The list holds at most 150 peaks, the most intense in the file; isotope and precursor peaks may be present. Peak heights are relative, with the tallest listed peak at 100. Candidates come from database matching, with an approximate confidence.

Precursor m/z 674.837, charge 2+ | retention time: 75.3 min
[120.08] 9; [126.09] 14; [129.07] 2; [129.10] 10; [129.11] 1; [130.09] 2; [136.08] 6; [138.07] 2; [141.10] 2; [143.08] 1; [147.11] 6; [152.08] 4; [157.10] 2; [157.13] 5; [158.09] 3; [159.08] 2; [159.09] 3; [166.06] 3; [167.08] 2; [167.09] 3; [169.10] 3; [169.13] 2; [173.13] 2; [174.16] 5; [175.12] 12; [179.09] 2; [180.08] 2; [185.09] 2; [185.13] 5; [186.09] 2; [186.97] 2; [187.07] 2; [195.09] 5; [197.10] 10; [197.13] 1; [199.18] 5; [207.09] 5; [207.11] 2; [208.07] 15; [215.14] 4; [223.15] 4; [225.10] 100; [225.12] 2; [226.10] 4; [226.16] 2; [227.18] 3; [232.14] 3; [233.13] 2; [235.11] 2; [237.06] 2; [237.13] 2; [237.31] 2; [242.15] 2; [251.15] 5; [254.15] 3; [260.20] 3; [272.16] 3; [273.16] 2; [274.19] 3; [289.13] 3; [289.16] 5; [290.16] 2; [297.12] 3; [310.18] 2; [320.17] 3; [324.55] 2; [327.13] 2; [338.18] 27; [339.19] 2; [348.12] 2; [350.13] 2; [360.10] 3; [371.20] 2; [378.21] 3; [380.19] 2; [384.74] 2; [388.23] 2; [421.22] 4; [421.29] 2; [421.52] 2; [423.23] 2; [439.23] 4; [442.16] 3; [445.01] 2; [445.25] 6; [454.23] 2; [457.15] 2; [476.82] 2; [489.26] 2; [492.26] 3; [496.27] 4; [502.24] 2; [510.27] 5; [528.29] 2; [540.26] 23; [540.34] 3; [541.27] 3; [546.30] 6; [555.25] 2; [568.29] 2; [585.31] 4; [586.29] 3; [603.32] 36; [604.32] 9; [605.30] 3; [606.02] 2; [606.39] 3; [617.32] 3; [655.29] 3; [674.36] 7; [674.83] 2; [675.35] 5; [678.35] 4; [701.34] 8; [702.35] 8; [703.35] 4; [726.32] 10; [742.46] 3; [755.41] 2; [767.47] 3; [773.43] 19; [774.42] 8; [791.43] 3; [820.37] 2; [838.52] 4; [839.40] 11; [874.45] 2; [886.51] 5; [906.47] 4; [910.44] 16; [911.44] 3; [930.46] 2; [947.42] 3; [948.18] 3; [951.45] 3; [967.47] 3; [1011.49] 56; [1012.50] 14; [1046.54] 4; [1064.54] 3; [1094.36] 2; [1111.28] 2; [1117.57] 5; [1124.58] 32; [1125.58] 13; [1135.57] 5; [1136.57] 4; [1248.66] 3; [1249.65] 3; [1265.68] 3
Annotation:
y1 +R 175.12
y4 +YAM 540.26
y5 +D 655.29
y6 +A 726.32
y7 +L 839.40
y8 +A 910.44
y9 +T 1011.49
y10 +I 1124.58
b2 +SH 225.10
b3 +I 338.18
b4 +T 439.23
b5 +A 510.27
y1-NH3 158.09
y2-NH3 289.13
b2-H2O 207.09
b3-H2O 320.17
b4-H2O 421.22
b5-H2O 492.26
a2 197.10
parent^2 674.83
internal AL-CO 157.13
internal AD-CO 159.08
internal AL 185.13
internal AD 187.07
internal IT-H2O 197.13
internal YA-CO 207.11
internal IT 215.14
internal HI-CO 223.15
internal YA 235.11
internal HI 251.15
internal ADY 350.13
immonium Y 136.08
b2+i 226.10
b3+i 339.19
y4+i 541.27
y8+i 911.44
y9+i 1012.50
y10+i 1125.58
Likeliest peptide: SHITALADYAMR (0.99)
PTMs: none
Molecular formula: C58H93N17O18S
Intensity explained: 49%
Backbone bonds with an ion: 8 of 11
Organism: Homo sapiens
Measured neutral mass: 1347.659 Da
Order taken from the database: S1-H2, Y9-M11

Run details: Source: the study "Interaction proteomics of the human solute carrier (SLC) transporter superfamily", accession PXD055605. organism=Homo sapiens. Sample details: strain: HEK 293 Jump In T-REx; material: cells; genotype: overexpression of strep-HA-tagged SLC15A3; treatment: doxycycline induction; dose: 1 µg/mL doxycycline; time: 24 h induction; medium: high-glucose DMEM with 10% FBS; extract: StrepTactin affinity purification. The digesting enzyme was trypsin. Instrument: Q Exactive (fragmentation by HCD).